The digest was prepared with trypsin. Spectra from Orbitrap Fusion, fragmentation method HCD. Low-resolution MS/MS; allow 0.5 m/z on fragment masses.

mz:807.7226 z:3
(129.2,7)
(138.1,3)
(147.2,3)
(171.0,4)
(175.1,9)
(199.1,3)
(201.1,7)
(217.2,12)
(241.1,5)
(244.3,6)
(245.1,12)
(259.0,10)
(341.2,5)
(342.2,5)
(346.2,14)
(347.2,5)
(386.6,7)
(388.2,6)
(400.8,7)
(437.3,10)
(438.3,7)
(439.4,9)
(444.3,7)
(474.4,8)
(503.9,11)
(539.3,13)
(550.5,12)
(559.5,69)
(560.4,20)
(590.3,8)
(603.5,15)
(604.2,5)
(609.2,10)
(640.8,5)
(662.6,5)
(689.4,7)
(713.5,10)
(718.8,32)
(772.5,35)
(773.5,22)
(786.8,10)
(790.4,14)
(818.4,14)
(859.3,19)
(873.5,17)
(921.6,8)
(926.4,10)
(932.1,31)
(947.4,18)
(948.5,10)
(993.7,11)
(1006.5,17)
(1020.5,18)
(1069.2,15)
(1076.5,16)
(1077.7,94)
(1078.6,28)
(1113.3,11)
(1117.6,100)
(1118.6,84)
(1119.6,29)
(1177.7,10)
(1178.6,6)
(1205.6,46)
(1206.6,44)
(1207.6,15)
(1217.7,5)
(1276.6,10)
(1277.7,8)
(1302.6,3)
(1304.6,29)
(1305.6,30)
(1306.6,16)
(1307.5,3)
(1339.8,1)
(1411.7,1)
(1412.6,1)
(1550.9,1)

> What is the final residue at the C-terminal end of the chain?
R (arginine).

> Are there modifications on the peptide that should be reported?
None.

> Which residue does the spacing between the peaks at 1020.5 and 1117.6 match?
Gap: 97.1 | Match: proline (P) | Residue mass: 97.1

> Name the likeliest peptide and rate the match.
RSSISGTEEEEVPFTPDEQKR 99%

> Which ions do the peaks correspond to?
129.2 is a1, 175.1 is y1, 244.3 is b2, 437.3 is y7^2+, 444.3 is b4, 474.4 is b9^2+, 559.5 is y9^2+, 603.5 is b11^2+, 609.2 is y10^2+, 689.4 is b7, 772.5 is y6, 773.5 is y6 isotope, 790.4 is a8, 818.4 is b8, 873.5 is y7, 947.4 is b9, 948.5 is b9 isotope, 1020.5 is y8, 1076.5 is b10, 1117.6 is y9, 1118.6 is y9 isotope, 1205.6 is b11, 1206.6 is b11 isotope, 1304.6 is b12, 1305.6 is b12 isotope

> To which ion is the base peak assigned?
The ion at m/z 1117.6 is y9, corresponding to the last 9 residues (PFTPDEQKR), charge 1+.

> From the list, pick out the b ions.
b2, b4, b7, b8, b9, b10, b11 and b12.

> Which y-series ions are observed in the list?
y1, y6, y7, y8, y9 and y10.

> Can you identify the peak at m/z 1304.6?
The ion b12 accounts for m/z 1304.6: the first 12 residues (RSSISGTEEEEV), charge 1+.